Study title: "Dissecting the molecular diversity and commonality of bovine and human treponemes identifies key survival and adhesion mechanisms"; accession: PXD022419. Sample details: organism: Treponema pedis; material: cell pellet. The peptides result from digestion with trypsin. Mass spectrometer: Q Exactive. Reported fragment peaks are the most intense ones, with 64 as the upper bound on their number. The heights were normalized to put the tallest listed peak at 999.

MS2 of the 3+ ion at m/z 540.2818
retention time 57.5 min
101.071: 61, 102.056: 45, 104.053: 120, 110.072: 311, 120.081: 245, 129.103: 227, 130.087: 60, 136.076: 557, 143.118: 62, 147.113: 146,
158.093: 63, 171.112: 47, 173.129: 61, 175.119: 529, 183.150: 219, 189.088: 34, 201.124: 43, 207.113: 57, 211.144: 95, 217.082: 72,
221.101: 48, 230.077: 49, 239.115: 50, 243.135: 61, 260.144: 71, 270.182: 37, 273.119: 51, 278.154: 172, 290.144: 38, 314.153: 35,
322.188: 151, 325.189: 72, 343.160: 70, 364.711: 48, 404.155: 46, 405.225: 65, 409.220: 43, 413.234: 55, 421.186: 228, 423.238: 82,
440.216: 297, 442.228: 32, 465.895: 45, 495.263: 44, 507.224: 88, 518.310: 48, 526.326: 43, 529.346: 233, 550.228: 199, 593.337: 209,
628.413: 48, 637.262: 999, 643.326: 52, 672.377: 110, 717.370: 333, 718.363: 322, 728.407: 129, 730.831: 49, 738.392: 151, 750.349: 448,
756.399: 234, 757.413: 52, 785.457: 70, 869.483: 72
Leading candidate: AIHTLGYILSEMDR
ID confidence: almost certain
Modified residues: none | Molecular formula: C71H115N19O22S | Calculated monoisotopic mass: 1617.8185 Da | Mass error: +3.1 ppm | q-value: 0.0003 | Protein: 2,3-bisphosphoglycerate-dependent phosphoglycerate mutase (gpmA, S6A5A8) | Location: 60-73 | Neutral mass: 1617.824 Da | Order not fixed by the main ion series: A1-H3, L5-G6
Fragment annotation: {"Imm-E": 102.06, "Imm-M": 104.05, "Imm-H": 110.07, "Imm-Y": 136.08, "int. LG-CO": 143.12, "y1-NH3": 158.09, "int. LG": 171.11, "int. LS-CO": 173.13, "y1": 175.12, "int. SE-CO": 189.09, "int. LS": 201.12, "int. SE": 217.08, "int. HT-H2O": 221.10, "int. HT": 239.12, "y2-NH3": 273.12, "y2": 290.14, "b3": 322.19, "y3-NH3": 404.16, "b4-H2O": 405.23, "int. HTLG": 409.22, "y3": 421.19, "b4": 423.24, "b5-H2O": 518.31, "y4": 550.23, "b6": 593.34, "y5": 637.26, "a7": 728.41, "b7-H2O": 738.39, "y6": 750.35, "b7": 756.40, "b8": 869.48}